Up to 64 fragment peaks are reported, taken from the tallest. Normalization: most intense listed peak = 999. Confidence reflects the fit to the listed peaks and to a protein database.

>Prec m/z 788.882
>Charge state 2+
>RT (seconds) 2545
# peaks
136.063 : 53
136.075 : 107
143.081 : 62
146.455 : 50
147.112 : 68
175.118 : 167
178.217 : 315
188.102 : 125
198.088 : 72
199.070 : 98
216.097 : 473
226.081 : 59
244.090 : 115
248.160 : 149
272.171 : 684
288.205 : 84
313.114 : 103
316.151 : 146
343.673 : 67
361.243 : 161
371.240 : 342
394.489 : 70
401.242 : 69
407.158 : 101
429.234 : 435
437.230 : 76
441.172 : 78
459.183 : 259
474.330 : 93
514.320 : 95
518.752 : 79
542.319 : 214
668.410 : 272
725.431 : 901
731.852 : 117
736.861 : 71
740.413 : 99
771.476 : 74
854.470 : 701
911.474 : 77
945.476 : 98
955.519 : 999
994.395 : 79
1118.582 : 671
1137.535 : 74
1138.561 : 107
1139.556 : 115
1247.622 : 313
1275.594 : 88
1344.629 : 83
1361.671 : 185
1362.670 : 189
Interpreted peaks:
* 136.075 = imm(Y)
* 175.118 = y1
* 188.102 = a2
* 198.088 = b2-H2O
* 199.070 = b2-NH3
* 216.097 = b2
* 226.081 = int. NE-H2O
* 244.090 = int. NE
* 272.171 = y2
* 313.114 = b3-NH3
* 371.240 = y3
* 407.158 = int. NEY
* 441.172 = b4-H2O
* 459.183 = b4
* 668.410 = y6
* 725.431 = y7
* 854.470 = y8
* 955.519 = y9
* 1118.582 = y10
* 1247.622 = y11
* 1344.629 = y12-NH3
* 1361.671 = y12
* 1362.670 = y12 isotope
Rank 1: NTNEYTEGPTVVPR, probability 90%
Matched intensity: 68%; Backbone bonds with an ion: 10 of 13; Measured neutral mass: 1575.749 Da

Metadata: The sample was obtained from Homo sapiens. The protease used was trypsin. Acquisition instrument: Orbitrap Fusion Lumos.